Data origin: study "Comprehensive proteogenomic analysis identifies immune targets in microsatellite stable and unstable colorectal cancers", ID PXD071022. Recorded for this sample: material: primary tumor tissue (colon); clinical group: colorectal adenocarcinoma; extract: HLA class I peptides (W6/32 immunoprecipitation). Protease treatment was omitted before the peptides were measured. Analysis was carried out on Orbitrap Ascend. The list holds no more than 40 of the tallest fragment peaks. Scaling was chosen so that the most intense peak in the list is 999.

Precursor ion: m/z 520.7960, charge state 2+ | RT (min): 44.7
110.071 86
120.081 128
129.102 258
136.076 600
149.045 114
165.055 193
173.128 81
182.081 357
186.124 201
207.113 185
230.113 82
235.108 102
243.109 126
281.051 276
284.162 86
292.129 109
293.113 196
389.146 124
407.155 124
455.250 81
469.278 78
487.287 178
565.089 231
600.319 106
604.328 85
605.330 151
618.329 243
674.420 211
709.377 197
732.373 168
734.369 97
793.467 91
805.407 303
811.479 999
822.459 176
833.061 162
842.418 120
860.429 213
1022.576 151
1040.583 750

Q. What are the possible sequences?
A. TQHSRVLSL
Match probability: 99%

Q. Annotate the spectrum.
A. 811.479 [y7]; 1040.583 [parent]; 674.420 [y6]; 709.377 [b6]; 822.459 [b7]; 793.467 [y7-H2O]; 110.071 [imm(H)]; 230.113 [b2]; 455.250 [b8^2]
Further peaks fit a co-eluting peptide: GKTSLMNQY (2+, m/z 521.26): 182.081 [y1]; 186.124 [b2]; 487.287 [b5]; 618.329 [b6]; 732.373 [b7]; 860.429 [b8]